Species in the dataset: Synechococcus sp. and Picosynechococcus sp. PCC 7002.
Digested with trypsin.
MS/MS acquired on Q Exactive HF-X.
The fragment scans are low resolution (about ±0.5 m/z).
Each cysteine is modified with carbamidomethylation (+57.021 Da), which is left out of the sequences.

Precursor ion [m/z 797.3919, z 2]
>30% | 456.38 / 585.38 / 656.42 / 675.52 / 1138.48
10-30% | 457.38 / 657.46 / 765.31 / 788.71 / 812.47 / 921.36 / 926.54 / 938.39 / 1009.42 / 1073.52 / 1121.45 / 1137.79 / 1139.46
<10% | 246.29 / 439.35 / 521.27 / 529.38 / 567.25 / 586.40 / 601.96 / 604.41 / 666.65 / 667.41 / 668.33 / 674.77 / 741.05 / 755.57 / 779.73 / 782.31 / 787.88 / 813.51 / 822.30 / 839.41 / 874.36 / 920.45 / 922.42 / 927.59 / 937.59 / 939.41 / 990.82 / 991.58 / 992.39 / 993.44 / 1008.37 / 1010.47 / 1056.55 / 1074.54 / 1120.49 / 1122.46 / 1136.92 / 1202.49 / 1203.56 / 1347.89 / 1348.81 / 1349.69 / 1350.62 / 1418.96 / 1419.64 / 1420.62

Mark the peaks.
456.38: y4
656.42: y6
675.52: y12^2
585.38: y5
1138.48: b10
788.71: parent-H2O^2
657.46: y6 13C
812.47: y8
1009.42: b9
938.39: b8
1121.45: b10-NH3
1139.46: b10 13C
921.36: b8-NH3
926.54: y9
1073.52: y10
457.38: y4 13C
765.31: b6-NH3
1120.49: b10-H2O
1349.69: y12
992.39: b9-NH3
1202.49: y11
755.57: y7
782.31: b6
586.40: y5 13C
741.05: y13^2
1074.54: y10 13C
813.51: y8 13C
991.58: b9-H2O
822.30: b7-NH3
920.45: b8-H2O
1419.64: b13
1010.47: b9 13C
939.41: b8 13C
922.42: b8-NH3 13C
927.59: y9 13C
1350.62: y12 13C
668.33: b5
1122.46: b10-NH3 13C
246.29: y2
1203.56: y11 13C
993.44: b9-NH3 13C
839.41: b7
567.25: y5-H2O
1420.62: b13 13C
521.27: b4
439.35: y4-NH3
1056.55: y10-NH3

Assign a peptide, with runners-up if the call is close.
IMFEM(+15.99)NGVAEPIAR - near certain

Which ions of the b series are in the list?
b4, b5, b6, b7, b8, b9, b10 and b13.

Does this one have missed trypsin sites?
None present.

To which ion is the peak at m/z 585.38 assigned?
The peak at m/z 585.38 comes from y5, that is, the last 5 residues (EPIAR), charge 1+.

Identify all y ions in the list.
y2, y4, y5, y6, y7, y8, y9, y10, y11, y12 and y13.